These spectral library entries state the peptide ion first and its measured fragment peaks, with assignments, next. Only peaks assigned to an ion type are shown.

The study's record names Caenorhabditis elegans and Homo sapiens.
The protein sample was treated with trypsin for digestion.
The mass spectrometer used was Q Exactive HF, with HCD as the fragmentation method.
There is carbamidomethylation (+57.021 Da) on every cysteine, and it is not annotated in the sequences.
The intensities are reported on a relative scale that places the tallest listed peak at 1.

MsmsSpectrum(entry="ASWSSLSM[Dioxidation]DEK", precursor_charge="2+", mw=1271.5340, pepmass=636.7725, ms2={101.1070: (0.012, "Imm-K"), 102.0544: (0.017, "Imm-E"), 129.1019: (0.168, "y1-H2O"), 130.0863: (0.070, "y1-NH3"), 131.0809: (0.086, "a2"), 147.1123: (0.114, "y1"), 159.0765: (0.087, "b2"), 159.0911: (1.000, "Imm-W"), 173.1282: (0.010, "internal SL-CO"), 201.1233: (0.025, "internal SL"), 245.0760: (0.018, "internal DE"), 246.1231: (0.096, "internal SW-CO"), 251.0694: (0.027, "internal SM[Dioxidation]"), 256.1079: (0.049, "internal SW-H2O"), 258.1441: (0.085, "y2-H2O"), 274.1180: (0.106, "internal SW"), 276.1542: (0.096, "y2"), 279.0645: (0.010, "internal M[Dioxidation]D"), 327.1431: (0.094, "b3-H2O"), 343.1400: (0.032, "internal SWS-H2O"), 345.1555: (0.012, "b3"), 361.1524: (0.013, "internal SWS"), 366.0951: (0.056, "internal SM[Dioxidation]D"), 373.1739: (0.016, "y3-H2O"), 391.1807: (0.059, "y3"), 408.1063: (0.015, "internal M[Dioxidation]DE"), 414.1787: (0.022, "b4-H2O"), 432.1866: (0.015, "b4"), 495.1378: (0.028, "internal SM[Dioxidation]DE"), 554.2093: (0.054, "y4"), 641.2426: (0.218, "y5"), 754.3266: (0.109, "y6"), 823.3451: (0.018, "y7-H2O"), 841.3600: (0.225, "y7"), 910.3781: (0.034, "y8-H2O"), 928.3894: (0.285, "y8")})
Certainty: 0.90

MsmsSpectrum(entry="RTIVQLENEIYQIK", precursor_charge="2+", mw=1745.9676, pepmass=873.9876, ms2={129.1016: (0.129, "y1-H2O"), 130.0857: (0.240, "y1-NH3"), 147.1125: (0.373, "y1"), 228.1327: (0.224, "internal VQ"), 260.1948: (0.158, "y2"), 292.1269: (0.110, "internal YQ"), 370.2437: (0.118, "y3-H2O"), 371.2317: (1.000, "y3-NH3"), 388.2552: (0.140, "y3"), 470.3004: (0.503, "b4"), 551.3195: (0.372, "y4"), 598.3589: (0.214, "b5"), 711.4478: (0.143, "b6"), 907.4918: (0.172, "y7"), 1036.5306: (0.283, "y8"), 1083.5692: (0.133, "b9")})
Certainty: 0.99